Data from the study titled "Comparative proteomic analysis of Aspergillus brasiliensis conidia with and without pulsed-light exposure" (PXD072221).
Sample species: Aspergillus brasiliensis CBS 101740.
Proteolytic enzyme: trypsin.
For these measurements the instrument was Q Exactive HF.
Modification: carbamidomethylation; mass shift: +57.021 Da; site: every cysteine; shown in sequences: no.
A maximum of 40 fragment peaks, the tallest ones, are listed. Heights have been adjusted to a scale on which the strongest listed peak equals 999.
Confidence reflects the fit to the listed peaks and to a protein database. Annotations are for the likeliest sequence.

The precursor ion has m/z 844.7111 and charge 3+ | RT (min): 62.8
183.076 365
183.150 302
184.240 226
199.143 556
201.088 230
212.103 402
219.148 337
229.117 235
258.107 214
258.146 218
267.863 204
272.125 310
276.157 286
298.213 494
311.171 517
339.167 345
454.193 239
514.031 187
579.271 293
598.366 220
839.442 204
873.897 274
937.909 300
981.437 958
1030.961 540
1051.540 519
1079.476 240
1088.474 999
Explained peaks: 183.076 [b2-H2O] | 201.088 [b2] | 258.107 [b3] | 258.146 [y2-H2O] | 272.125 [GVD internal] | 276.157 [y2] | 339.167 [b4-H2O] | 454.193 [b5-H2O] | 579.271 [y5] | 937.909 [y15²⁺] | 981.437 [y16²⁺] | 1030.961 [y17²⁺] | 1079.476 [y18-H2O²⁺] | 1088.474 [y18²⁺]
Top hit: EAGVDVSEQERFENDFTTAMEK
Probability correct: 90%
Formula: C106H162N28O42S | Theoretical neutral mass: 2531.1122 Da | Precursor error: -0.3 ppm | Bonds covered: 8 of 21 | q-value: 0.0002 | Organism: Aspergillus brasiliensis | Precursor neutral mass: 2531.111 Da